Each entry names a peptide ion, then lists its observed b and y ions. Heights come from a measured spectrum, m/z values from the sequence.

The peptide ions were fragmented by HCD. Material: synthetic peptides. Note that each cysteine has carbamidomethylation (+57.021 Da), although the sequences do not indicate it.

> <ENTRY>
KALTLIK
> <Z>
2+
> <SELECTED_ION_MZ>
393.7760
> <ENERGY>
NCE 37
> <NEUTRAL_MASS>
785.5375
# Mass,RelativeIntensity,ion
658.450,22,y6
640.439,1,b6
587.413,10,y5
527.355,16,b5
474.329,15,y4
414.271,12,b4
373.281,13,y3
313.223,16,b3
260.197,41,y2
200.139,8,b2
147.113,100,y1

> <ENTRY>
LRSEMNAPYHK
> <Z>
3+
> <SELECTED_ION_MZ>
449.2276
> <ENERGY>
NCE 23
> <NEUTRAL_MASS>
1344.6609
# Mass,RelativeIntensity,ion
1062.504,1,b9
802.388,16,b7
731.350,47,b6
729.368,12,y6
617.308,29,b5
616.796,1,y10²⁺
615.325,20,y5
600.285,6,b10²⁺
544.288,100,y4
538.745,1,y9²⁺
486.267,31,b4
450.224,1,b8²⁺
447.235,7,y3
430.708,4,y7²⁺
401.697,19,b7²⁺
366.179,31,b6²⁺
365.188,6,y6²⁺
357.224,1,b3
309.157,4,b5²⁺
308.166,11,y5²⁺
284.172,9,y2
272.648,30,y4²⁺
270.192,2,b2
243.637,3,b4²⁺
147.113,6,y1

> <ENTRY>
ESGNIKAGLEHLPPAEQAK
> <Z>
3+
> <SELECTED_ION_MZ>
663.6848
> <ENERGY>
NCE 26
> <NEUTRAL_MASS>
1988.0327
# Mass,RelativeIntensity,ion
1249.654,6,b12
1232.663,1,y11
1136.569,2,b11
999.511,7,b10
921.971,2,b18²⁺
886.452,6,b17²⁺
853.478,7,y8
822.423,1,b16²⁺
801.454,1,y15²⁺
744.912,6,y14²⁺
740.394,100,y7
722.383,2,b14²⁺
680.865,2,y13²⁺
673.857,1,b13²⁺
643.341,10,y6
625.330,58,b12²⁺
616.835,7,y11²⁺
568.788,55,b11²⁺
560.293,8,y10²⁺
546.288,2,y5
501.230,3,b5
495.772,4,y9²⁺
427.243,1,y8²⁺
388.146,2,b4
370.701,30,y7²⁺
346.208,1,y3
218.150,1,y2
217.082,1,b2
147.113,2,y1

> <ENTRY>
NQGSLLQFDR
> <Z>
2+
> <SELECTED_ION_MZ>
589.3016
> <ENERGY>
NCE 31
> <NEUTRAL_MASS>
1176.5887
# Mass,RelativeIntensity,ion
1063.553,1,y9
935.495,100,y8
878.473,19,y7
791.441,19,y6
741.389,1,b7
678.357,40,y5
565.273,33,y4
500.246,1,b5
437.214,19,y3
387.162,4,b4
339.682,1,y5²⁺
300.130,6,b3
290.146,6,y2
243.109,29,b2
175.119,14,y1

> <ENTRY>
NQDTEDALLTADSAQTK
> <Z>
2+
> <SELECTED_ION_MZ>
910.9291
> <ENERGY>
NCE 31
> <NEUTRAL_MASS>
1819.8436
# Mass,RelativeIntensity,ion
1578.749,18,y15
1463.722,19,y14
1362.675,24,y13
1233.632,35,y12
1118.605,30,y11
1047.568,47,y10
934.484,86,y9
887.374,9,b8
821.400,100,y8
774.290,10,b7
720.352,46,y7
703.253,6,b6
649.315,32,y6
534.288,50,y5
459.183,11,b4
447.256,13,y4
376.219,15,y3
358.136,22,b3
248.160,17,y2
243.109,63,b2
147.113,10,y1

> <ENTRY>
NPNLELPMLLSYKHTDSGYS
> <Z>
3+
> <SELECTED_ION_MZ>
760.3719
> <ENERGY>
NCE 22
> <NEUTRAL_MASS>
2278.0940
# Mass,RelativeIntensity,ion
1144.491,5,y10
1034.506,41,y18²⁺
1022.534,10,b9
977.491,57,b17²⁺
977.485,57,y17²⁺
933.975,10,b16²⁺
920.943,100,y16²⁺
909.450,9,b8
856.422,41,y15²⁺
799.880,64,y14²⁺
685.833,3,y12²⁺
681.357,12,b6
568.273,5,b5
439.230,20,b4
326.146,3,b3
269.113,9,y2
212.103,29,b2
106.050,2,y1

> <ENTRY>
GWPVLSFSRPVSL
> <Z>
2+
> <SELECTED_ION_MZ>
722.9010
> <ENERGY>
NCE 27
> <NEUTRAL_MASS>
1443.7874
# Mass,RelativeIntensity,ion
1226.668,3,b11
1201.694,33,y11
1104.641,9,y10
1030.547,6,b9
1005.573,42,y9
892.489,43,y8
805.457,15,y7
694.390,5,y12²⁺
658.388,13,y6
640.345,3,b6
601.351,100,y11²⁺
571.356,6,y5
564.303,2,b10²⁺
553.313,5,b5
440.229,5,b4
415.255,9,y4
341.161,8,b3
244.108,15,b2
219.134,4,y2
132.102,6,y1

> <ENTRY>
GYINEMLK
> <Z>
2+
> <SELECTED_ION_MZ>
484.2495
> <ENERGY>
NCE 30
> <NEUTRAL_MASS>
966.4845
# Mass,RelativeIntensity,ion
747.407,100,y6
634.323,74,y5
520.280,9,y4
455.739,2,y7²⁺
391.237,11,y3
374.207,4,y6²⁺
334.176,2,b3
260.197,14,y2
221.092,25,b2
147.113,15,y1

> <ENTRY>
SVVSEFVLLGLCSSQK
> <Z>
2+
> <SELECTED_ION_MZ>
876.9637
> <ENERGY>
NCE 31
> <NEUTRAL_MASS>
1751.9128
# Mass,RelativeIntensity,ion
1467.751,17,y13
1380.719,6,y12
1251.677,22,y11
1104.608,27,y10
1005.540,52,y9
974.556,4,b9
892.456,48,y8
861.472,4,b8
779.372,100,y7
748.388,10,b7
722.350,16,y6
649.319,9,b6
609.266,26,y5
502.251,6,b5
449.235,14,y4
373.208,4,b4
362.203,6,y3
286.176,10,b3
275.171,4,y2
187.108,33,b2
147.113,8,y1

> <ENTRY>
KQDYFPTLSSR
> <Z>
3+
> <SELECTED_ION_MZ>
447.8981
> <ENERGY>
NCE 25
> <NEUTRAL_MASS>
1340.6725
# Mass,RelativeIntensity,ion
880.420,9,b7
682.320,86,b5
660.367,65,y6
563.315,52,y5
535.251,78,b4
462.267,70,y4
440.714,8,b7²⁺
404.222,4,y7²⁺
390.190,4,b6²⁺
372.188,7,b3
349.183,56,y3
341.663,2,b5²⁺
330.687,100,y6²⁺
262.151,8,y2
257.161,2,b2
231.637,5,y4²⁺
175.119,6,y1

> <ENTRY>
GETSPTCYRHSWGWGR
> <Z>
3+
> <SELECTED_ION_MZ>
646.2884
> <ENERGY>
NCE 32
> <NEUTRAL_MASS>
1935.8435
# Mass,RelativeIntensity,ion
885.411,6,y7
875.897,42,y14²⁺
825.373,37,y13²⁺
781.857,100,y12²⁺
748.353,6,y6
733.331,20,y11²⁺
682.807,12,y10²⁺
661.320,5,y5
602.792,4,y9²⁺
475.241,7,y4
288.119,6,b3
187.071,27,b2
175.119,11,y1

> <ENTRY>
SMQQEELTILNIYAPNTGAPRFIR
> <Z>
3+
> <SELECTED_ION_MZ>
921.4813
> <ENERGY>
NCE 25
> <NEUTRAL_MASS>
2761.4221
# Mass,RelativeIntensity,ion
1272.682,20,y22²⁺
1208.653,55,y21²⁺
1144.624,67,y20²⁺
1080.102,64,y19²⁺
1015.581,55,y18²⁺
959.039,100,y17²⁺
947.414,8,b8
908.515,59,y16²⁺
851.973,77,y15²⁺
795.431,40,y14²⁺
759.462,24,y6
738.410,13,y13²⁺
733.282,11,b6
681.867,38,y12²⁺
604.240,21,b5
600.336,11,y11²⁺
564.817,32,y10²⁺
475.197,17,b4
347.138,23,b3
344.716,6,y5²⁺
219.080,21,b2
175.119,6,y1

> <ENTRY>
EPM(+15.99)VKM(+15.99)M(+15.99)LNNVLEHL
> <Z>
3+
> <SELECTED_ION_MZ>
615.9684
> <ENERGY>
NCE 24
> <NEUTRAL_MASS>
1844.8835
# Mass,RelativeIntensity,ion
951.526,7,y8
838.442,70,y7
810.401,14,y13²⁺
736.884,25,y12²⁺
724.399,66,y6
687.349,65,y11²⁺
623.302,9,y10²⁺
610.356,19,y5
549.784,4,y9²⁺
511.287,100,y4
476.267,5,y8²⁺
419.725,8,y7²⁺
398.203,22,y3
362.703,4,y6²⁺
305.682,2,y5²⁺
269.161,31,y2
227.103,2,b2
132.102,6,y1

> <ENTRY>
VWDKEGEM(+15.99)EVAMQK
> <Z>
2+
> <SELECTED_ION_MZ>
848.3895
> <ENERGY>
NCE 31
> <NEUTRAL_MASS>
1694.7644
# Mass,RelativeIntensity,ion
1421.608,16,b12
1410.624,54,y12
1295.597,29,y11
1290.567,26,b11
1219.530,27,b10
1167.502,74,y10
1120.462,18,b9
1038.459,98,y9
981.438,14,y8
852.395,23,y7
844.384,19,b7
798.855,55,y13²⁺
715.341,16,b6
705.816,85,y12²⁺
705.360,16,y6
658.320,74,b5
648.302,79,y11²⁺
645.787,7,b11²⁺
610.269,18,b10²⁺
576.317,29,y5
560.734,31,b9²⁺
529.277,21,b4
477.249,100,y4
406.212,85,y3
401.182,50,b3
286.155,83,b2
275.171,53,y2
147.113,48,y1